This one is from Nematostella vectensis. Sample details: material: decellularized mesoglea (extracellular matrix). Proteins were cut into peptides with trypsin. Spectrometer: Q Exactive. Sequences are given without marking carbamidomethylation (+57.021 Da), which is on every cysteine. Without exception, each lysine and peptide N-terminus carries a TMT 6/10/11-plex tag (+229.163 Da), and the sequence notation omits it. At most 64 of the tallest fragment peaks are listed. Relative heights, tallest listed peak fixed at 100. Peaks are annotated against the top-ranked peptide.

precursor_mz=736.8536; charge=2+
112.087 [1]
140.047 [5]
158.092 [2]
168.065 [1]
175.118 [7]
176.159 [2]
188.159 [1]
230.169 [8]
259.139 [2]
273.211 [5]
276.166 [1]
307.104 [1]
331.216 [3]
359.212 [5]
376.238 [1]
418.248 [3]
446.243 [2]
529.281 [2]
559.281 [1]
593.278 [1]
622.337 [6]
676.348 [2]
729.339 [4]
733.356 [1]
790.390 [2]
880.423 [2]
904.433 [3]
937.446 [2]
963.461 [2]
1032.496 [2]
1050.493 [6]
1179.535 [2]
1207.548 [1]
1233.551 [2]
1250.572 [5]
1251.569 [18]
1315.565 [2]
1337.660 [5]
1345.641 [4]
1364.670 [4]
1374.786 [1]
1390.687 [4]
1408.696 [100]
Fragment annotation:
y1 +R	175.118
y2 +T	276.166
y6	733.356
y7 +F	880.423
b1 +E	359.212
b2 +S	446.243
b3 +M(+15.99)	593.278
y1-NH3	158.092
y2-NH3	259.139
y8-CH4SO	963.461
y9-CH4SO	1050.493
b3-CH4SO	529.281
b4-CH4SO	676.348
b5-CH4SO	790.390
b6-CH4SO	904.433
b7-CH4SO	1032.496
b8-H2O	1179.535
a1	331.216
a2	418.248
R-NH3 immonium	112.087
tag ion	230.169
Candidates: {"ESM(+15.99)FNNQTTR": 0.90}
Modified residues: oxidation on M3
Calculated mass: 1471.6928 Da
Error: -0.1 ppm
Cleavages seen: 6 of 9
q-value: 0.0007
Species: Nematostella vectensis
Neutral mass: 1471.693 Da
Order taken from the database: N5-T8